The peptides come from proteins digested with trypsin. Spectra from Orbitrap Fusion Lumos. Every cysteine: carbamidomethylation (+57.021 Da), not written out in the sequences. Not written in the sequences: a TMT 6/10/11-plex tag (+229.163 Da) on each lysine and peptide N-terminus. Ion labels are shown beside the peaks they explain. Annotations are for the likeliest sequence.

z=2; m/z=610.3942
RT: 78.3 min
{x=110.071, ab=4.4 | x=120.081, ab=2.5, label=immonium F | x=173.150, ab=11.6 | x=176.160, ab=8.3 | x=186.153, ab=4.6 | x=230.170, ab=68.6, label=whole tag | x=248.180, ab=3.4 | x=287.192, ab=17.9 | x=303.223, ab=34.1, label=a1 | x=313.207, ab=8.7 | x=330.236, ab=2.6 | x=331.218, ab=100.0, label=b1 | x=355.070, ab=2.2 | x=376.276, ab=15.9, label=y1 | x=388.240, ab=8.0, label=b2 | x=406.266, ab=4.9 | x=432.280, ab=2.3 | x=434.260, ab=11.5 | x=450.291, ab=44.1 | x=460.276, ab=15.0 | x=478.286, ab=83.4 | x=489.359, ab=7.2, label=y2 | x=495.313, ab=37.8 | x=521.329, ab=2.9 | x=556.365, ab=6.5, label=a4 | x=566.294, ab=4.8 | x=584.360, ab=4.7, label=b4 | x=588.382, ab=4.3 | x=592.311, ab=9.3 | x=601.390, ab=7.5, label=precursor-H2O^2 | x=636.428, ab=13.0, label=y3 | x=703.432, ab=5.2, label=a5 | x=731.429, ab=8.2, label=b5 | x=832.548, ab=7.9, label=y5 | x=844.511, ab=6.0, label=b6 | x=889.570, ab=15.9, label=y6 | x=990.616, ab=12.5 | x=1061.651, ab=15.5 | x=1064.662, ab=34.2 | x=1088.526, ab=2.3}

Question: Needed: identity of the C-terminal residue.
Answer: K, that is, lysine.

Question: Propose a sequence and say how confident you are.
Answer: TGPVFLK
Match confidence: confident, 99%
Next best: none

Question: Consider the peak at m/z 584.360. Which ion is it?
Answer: Ion b4 is the peak at m/z 584.360: the first 4 residues (TGPV), charge 1+.

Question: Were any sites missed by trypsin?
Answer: The peptide contains none.

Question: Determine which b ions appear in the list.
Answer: b1, b2, b4, b5 and b6.